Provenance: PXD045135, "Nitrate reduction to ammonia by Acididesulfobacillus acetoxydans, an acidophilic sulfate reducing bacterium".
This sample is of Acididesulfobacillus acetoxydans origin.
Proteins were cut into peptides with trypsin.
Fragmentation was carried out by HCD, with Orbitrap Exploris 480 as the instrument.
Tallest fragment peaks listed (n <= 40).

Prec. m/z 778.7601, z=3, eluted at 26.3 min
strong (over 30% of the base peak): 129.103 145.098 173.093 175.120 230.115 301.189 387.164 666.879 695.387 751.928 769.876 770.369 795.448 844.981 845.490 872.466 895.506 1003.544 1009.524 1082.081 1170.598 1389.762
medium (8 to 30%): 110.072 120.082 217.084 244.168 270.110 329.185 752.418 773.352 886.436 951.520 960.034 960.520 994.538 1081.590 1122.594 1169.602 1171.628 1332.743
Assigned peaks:
y1 +R	175.120
y7	872.466
y8 +H	1009.524
y11 +PLI	1332.743
y11++	666.879
y12 +G	1389.762
y12++	695.387
y13++ +L	751.928
y14++ +S	795.448
y15++ +V	844.981
y16++ +T	895.506
y17++ +E	960.034
y18++ +S	1003.544
y20++ +GV	1081.590
b2 +TA	173.093
b3 +G	230.115
b4 +V	329.185
y17-NH3++	951.520
y18-H2O++	994.538
a2	145.098
a4	301.189
int(SE)	217.084
immonium H	110.072
y15++ M+1	845.490
Candidates, best first:
1) TAGVSETVSLGPLIHNQQVVER - 0.99
PTMs: none
Molecular formula: C100H168N30O34
Monoisotopic mass: 2333.2339 Da
Matched intensity: 68%
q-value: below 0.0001
From protein: 4-hydroxy-3-methylbut-2-enyl diphosphate reductase (ispH, A0A8S0WGN4)
Residues: 25-46
Observed mass: 2333.258 Da
Residues the ladder does not order: T1-A2, P12-I14, N16-E21
Apparently also in the isolation window: RDDGSLEIFQGYR (2+, m/z 778.38): b3 387.164, b7 773.352, b8 886.436, y10 1169.602